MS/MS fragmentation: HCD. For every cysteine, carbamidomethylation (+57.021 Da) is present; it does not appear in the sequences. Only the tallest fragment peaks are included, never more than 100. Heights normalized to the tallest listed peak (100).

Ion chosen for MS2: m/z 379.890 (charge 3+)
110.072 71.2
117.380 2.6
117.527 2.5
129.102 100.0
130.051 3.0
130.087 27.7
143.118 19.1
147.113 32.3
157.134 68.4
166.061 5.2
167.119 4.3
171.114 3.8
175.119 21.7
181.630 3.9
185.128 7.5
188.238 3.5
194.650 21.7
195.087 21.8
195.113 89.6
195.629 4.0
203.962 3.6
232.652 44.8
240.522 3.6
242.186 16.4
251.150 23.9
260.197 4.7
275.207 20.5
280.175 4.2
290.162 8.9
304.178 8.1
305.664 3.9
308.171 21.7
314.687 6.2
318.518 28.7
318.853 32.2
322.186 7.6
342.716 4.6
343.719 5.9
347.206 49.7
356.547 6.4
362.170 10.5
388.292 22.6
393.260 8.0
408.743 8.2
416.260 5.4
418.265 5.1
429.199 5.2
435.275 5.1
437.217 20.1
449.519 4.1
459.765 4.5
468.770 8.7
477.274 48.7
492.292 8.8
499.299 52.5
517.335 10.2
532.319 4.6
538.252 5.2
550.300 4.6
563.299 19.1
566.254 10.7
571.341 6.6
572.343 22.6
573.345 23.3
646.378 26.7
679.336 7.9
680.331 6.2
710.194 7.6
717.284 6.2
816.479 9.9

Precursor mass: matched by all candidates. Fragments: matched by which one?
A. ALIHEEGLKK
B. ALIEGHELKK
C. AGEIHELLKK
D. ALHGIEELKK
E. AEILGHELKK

Pick D, ALHGIEELKK.

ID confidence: strong, 90%
Annotated peaks: 110.072 -> immonium H, 129.102 -> y1-H2O, 130.087 -> y1-NH3, 147.113 -> y1, 157.134 -> a2, 167.119 -> b2-H2O, 185.128 -> b2, 194.650 -> y3 2+, 275.207 -> y2, 304.178 -> b3-H2O, 308.171 -> int. LHG, 314.687 -> y5-H2O 2+, 318.518 -> y8 3+, 318.853 -> y8 3+ iso1, 322.186 -> b3, 388.292 -> y3, 408.743 -> y7 2+, 429.199 -> int. GIEE, 437.217 -> int. HGIE, 477.274 -> y8 2+, 492.292 -> b5, 517.335 -> y4, 646.378 -> y5, 816.479 -> y7